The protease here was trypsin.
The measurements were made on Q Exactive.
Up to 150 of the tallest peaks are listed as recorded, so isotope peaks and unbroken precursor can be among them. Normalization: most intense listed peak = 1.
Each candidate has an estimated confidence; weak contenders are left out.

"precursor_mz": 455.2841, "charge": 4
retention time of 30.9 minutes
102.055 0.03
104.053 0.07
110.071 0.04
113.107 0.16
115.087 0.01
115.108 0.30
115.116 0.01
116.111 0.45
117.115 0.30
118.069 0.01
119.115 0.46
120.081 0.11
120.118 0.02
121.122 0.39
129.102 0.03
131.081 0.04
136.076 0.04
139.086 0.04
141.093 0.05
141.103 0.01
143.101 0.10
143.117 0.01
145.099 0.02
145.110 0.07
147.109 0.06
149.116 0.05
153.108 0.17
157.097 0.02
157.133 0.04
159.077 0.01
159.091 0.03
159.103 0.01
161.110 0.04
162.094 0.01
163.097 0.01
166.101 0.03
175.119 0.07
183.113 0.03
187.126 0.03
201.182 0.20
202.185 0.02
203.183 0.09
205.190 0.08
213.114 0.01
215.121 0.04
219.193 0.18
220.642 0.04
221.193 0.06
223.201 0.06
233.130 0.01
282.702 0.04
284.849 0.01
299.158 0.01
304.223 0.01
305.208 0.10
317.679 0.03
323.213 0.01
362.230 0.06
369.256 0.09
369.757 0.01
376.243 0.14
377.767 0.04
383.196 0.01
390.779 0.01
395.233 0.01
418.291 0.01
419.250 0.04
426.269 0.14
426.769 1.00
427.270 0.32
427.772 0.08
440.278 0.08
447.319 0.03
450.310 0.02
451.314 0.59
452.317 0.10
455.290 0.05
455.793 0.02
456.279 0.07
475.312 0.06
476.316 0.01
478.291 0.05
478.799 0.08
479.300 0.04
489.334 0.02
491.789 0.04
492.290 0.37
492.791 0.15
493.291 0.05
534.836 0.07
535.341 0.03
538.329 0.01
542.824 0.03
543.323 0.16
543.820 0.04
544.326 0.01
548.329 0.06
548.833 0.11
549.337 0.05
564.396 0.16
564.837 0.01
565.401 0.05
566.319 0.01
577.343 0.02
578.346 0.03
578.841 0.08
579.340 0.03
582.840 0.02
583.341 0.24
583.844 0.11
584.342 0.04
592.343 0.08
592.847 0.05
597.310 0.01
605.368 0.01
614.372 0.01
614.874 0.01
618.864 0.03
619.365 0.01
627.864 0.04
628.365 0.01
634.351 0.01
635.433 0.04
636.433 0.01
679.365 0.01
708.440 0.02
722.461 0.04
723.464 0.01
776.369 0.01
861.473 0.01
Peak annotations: 104.053 -> immonium M, 113.107 -> tag reporter, 115.108 -> tag reporter, 115.116 -> tag reporter, 116.111 -> tag reporter, 117.115 -> tag reporter, 119.115 -> tag reporter, 120.118 -> tag reporter, 121.122 -> tag reporter, 282.702 -> y2++, 305.208 -> whole tag, 369.256 -> b1++, 369.757 -> b1++ iso1, 426.769 -> b2++, 427.270 -> b2++ iso1, 427.772 -> b2++ iso2, 451.314 -> y1, 452.317 -> y1 iso1, 492.290 -> b3++, 492.791 -> b3++ iso1, 493.291 -> b3++ iso2, 548.833 -> b4++, 549.337 -> b4++ iso1, 564.396 -> y2, 565.401 -> y2 iso1, 583.341 -> b5-H2O++, 583.844 -> b5-H2O++ iso1, 584.342 -> b5-H2O++ iso2, 592.343 -> b5++, 592.847 -> b5++ iso1, 618.864 -> b6-H2O++, 619.365 -> b6-H2O++ iso1, 627.864 -> b6++, 628.365 -> b6++ iso1, 635.433 -> y3, 636.433 -> y3 iso1, 722.461 -> y4, 723.464 -> y4 iso1
Candidate sequences: {"[iTRAQ8plex]-K[iTRAQ8plex]DMISALK[iTRAQ8plex]": "90%"}
PTMs: an iTRAQ 8-plex tag on the N-terminus, an iTRAQ 8-plex tag on K1 and an iTRAQ 8-plex tag on K8; Molecular formula: C60[13C]21H144N19[15N]3O21S; Calculated mass: 1817.1213 Da; Error: -7.7 ppm; Residues whose order the peaks leave open: none